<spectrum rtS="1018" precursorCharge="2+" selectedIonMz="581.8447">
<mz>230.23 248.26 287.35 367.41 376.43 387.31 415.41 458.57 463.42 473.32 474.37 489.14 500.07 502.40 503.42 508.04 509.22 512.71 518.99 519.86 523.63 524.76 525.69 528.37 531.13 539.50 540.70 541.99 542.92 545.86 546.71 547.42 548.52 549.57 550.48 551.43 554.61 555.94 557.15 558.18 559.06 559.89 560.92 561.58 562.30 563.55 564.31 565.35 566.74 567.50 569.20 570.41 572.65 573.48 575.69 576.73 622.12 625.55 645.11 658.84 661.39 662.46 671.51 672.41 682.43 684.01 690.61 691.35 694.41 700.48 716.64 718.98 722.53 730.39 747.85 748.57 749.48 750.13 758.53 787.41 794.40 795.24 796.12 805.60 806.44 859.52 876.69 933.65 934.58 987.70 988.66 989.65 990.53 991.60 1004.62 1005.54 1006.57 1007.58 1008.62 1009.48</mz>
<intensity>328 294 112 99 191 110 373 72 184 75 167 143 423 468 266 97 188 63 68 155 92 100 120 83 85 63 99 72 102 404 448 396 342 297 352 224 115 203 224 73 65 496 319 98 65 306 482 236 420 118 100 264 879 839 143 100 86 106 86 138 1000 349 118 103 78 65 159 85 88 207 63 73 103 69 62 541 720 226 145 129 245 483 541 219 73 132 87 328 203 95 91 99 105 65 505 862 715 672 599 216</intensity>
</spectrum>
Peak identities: 376.43 [y1+ +K[+229.1629]]; 463.42 [y2+ +S]; 564.31 [y3+ +T]; 661.39 [y4+ +P]; 748.57 [y5+ +S]; 876.69 [y6+ +Q]; 287.35 [b1+ +[+229.1629]-G]; 415.41 [b2+ +Q]; 502.40 [b3+ +S]; 700.48 [b5+ +PT]; 787.41 [b6+ +S]; 730.39 [y5-H2O+]; 682.43 [b5-H2O+]; 387.31 [a2+]; 474.37 [a3+]; 572.65 [precursor-H2O++]; 565.35 [y3+ 13C]; 662.46 [y4+ 13C]
Possible peptides:
1. [+229.1629]-GQSPTSK[+229.1629] (high)
Modifications: a TMT 6/10/11-plex tag on the N-terminus and a TMT 6/10/11-plex tag on K7; Theoretical neutral mass: 1161.6759 Da; Error: -0.9 ppm; Intensity explained: 24%; Protein match: Tyrosine-protein phosphatase non-receptor type 13 (PTPN13, Q12923); Protein positions: 1452-1458; Protein's organism: Homo sapiens; Order taken from the database: none

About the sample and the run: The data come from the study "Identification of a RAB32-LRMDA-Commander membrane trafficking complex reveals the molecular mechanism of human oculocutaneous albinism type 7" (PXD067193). Sample species: Homo sapiens. Recorded for this sample: material: GFP-trap pulldown from cultured cells; treatment: GFP-trap pull-down; method: TMT 10plex, high-pH fractionated, SPS-MS3, Proteome Discoverer result file. Digestion protease: trypsin. The peptide ions were fragmented by CID. Fragment masses are of low resolution, good to about 0.5 m/z.